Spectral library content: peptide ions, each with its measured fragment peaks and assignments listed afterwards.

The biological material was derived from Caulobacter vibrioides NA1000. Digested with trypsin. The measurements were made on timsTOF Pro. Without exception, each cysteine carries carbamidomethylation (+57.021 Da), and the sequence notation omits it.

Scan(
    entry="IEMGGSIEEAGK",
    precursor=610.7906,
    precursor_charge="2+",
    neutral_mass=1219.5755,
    data=[
    (204.133, 5, "y2"),
    (216.146, 5),
    (243.138, 12, "b2"),
    (297.093, 4),
    (368.197, 5),
    (388.196, 8),
    (390.211, 6),
    (394.694, 9),
    (401.192, 3),
    (404.216, 9, "y4"),
    (419.221, 8),
    (426.152, 9),
    (428.197, 4),
    (431.191, 9, "b4"),
    (438.269, 5),
    (444.193, 4),
    (465.716, 9),
    (475.720, 14),
    (478.127, 5),
    (497.604, 6),
    (498.721, 6),
    (512.772, 5),
    (517.772, 8),
    (533.254, 32, "y5"),
    (539.227, 8),
    (549.152, 3),
    (554.747, 11),
    (565.299, 9),
    (566.769, 10),
    (573.260, 5),
    (581.772, 7),
    (594.290, 9),
    (602.657, 11),
    (646.333, 4, "y6"),
    (647.337, 11),
    (676.298, 4),
    (686.304, 6),
    (701.252, 8),
    (705.300, 5),
    (707.341, 7),
    (733.378, 13, "y7"),
    (750.312, 5),
    (776.307, 4),
    (776.333, 4),
    (788.322, 5),
    (788.394, 8),
    (790.395, 15, "y8"),
    (833.327, 5),
    (847.414, 49, "y9"),
    (849.426, 4),
    (850.427, 6),
    (861.435, 3),
    (882.396, 3),
    (913.455, 4),
    (943.339, 4),
    (978.424, 4),
    (978.453, 100, "y10"),
    (980.882, 4),
    (1006.499, 4),
    (1022.517, 7),
    (1074.459, 7, "b11"),
    (1107.503, 7, "y11"),
    (1108.491, 9),
    (1219.566, 45)
]
)
Confidence: very strong

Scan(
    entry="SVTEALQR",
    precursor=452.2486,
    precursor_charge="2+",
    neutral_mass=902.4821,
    data=[
    (209.094, 2),
    (256.203, 2),
    (270.187, 1),
    (284.131, 2),
    (286.149, 15, "y2-NH3"),
    (288.157, 2, "b3"),
    (302.139, 2),
    (303.136, 2),
    (303.177, 10, "y2"),
    (330.223, 2),
    (341.181, 3),
    (348.163, 3),
    (349.763, 2),
    (351.132, 2),
    (357.652, 2),
    (359.198, 3, "y6²⁺"),
    (368.149, 3),
    (372.332, 3),
    (382.217, 2),
    (387.227, 2),
    (399.186, 2, "b4-H2O"),
    (399.238, 4, "y3-NH3"),
    (403.195, 2),
    (404.182, 3),
    (416.260, 6, "y3"),
    (418.096, 2),
    (420.223, 2),
    (424.222, 2),
    (430.106, 2),
    (442.229, 1, "internal EALQ"),
    (443.249, 3, "prec-H2O²⁺"),
    (470.224, 3, "b5-H2O"),
    (472.245, 2),
    (487.298, 61, "y4"),
    (491.122, 2),
    (500.228, 3),
    (503.261, 1),
    (521.268, 10),
    (524.296, 2),
    (525.265, 2),
    (531.146, 2),
    (544.276, 1),
    (595.275, 2),
    (599.311, 2, "y5-NH3"),
    (616.339, 31, "y5"),
    (626.322, 2),
    (632.344, 2),
    (634.349, 2),
    (635.350, 3),
    (645.353, 3),
    (645.371, 2),
    (665.360, 2),
    (673.361, 6),
    (682.362, 4),
    (687.296, 2),
    (699.383, 7, "y6-H2O"),
    (701.361, 1),
    (717.385, 100, "y6"),
    (727.359, 3),
    (733.414, 5),
    (738.324, 2),
    (786.438, 2),
    (798.448, 8, "y7-H2O"),
    (804.441, 2)
]
)
Confidence: very strong

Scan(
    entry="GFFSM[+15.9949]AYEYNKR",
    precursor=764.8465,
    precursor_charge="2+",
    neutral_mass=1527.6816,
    data=[
    (252.098, 1),
    (252.126, 1),
    (303.217, 1, "y2"),
    (352.166, 1, "b3"),
    (417.265, 2, "y3"),
    (421.158, 1),
    (494.236, 1),
    (511.224, 1),
    (546.262, 1),
    (558.270, 1),
    (571.748, 1),
    (580.299, 1),
    (580.319, 3, "y4"),
    (582.204, 1),
    (617.795, 1),
    (621.800, 1),
    (627.817, 3),
    (628.253, 1),
    (631.798, 1),
    (632.308, 1),
    (640.257, 2),
    (643.273, 1),
    (656.250, 1),
    (656.294, 1),
    (657.272, 3, "b6"),
    (663.286, 2),
    (709.363, 8, "y5"),
    (711.307, 1),
    (715.344, 1),
    (747.331, 1),
    (757.473, 1),
    (758.371, 2),
    (763.167, 1),
    (804.332, 1),
    (820.327, 1, "b7"),
    (846.476, 5),
    (872.430, 7, "y6"),
    (885.382, 2, "b8-CH4SO"),
    (943.462, 8, "y7"),
    (952.388, 1),
    (1011.476, 2),
    (1026.456, 1),
    (1091.510, 1),
    (1177.524, 5),
    (1177.531, 14, "y9"),
    (1178.533, 15, "y9+i"),
    (1254.643, 1),
    (1324.592, 8, "y10"),
    (1464.686, 40),
    (1510.667, 7),
    (1528.687, 100, "prec"),
    (1531.737, 20)
]
)
Confidence: very strong